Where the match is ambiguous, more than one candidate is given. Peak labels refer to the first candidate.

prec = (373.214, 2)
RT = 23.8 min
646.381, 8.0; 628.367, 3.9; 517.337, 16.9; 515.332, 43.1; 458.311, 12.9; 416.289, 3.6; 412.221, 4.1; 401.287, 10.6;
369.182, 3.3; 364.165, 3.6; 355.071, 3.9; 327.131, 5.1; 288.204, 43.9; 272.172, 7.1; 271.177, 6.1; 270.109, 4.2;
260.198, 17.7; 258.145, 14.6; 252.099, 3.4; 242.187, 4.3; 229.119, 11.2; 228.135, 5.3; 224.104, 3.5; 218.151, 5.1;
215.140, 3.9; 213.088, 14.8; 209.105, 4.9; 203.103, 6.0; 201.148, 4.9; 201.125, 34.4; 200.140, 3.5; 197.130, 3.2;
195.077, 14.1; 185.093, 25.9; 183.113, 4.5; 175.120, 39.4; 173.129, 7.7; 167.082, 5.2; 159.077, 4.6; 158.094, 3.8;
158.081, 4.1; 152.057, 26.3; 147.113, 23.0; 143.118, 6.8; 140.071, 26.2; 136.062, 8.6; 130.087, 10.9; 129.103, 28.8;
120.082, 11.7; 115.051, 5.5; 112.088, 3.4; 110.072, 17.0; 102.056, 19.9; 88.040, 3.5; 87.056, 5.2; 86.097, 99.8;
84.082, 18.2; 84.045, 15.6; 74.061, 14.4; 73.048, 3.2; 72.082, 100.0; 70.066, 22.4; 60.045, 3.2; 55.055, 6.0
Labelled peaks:
- y1, 175.120
- y2, 288.204
- y3, 401.287
- y4, 458.311
- y5, 515.332
- y1-NH3, 158.094
- y2-NH3, 271.177
- b2-H2O, 213.088
- b3-H2O, 270.109
- b4-H2O, 327.131
- a1, 102.056
- a2, 203.103
- int(GGI), 228.135
- imm. T, 74.061
- imm. E-H2O, 84.045
- imm. L/I, 86.097
- imm. R-NH3, 112.088
Top candidate: ETGGILR
Confidence in the match: secure, 99%
Modifications: none
Formula: C31H56N10O11
Explained intensity: 38%
Bonds covered: 5 of 6
Organism: Homo sapiens
Measured neutral mass: 744.413 Da
Stretches of unproven order: E1-T2

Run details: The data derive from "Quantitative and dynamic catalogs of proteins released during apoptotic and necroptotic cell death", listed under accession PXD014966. This sample is of Homo sapiens origin. Experimental condition: time: 1 h; method: label-free. The protease used was trypsin. The experiment used HCD for fragmentation.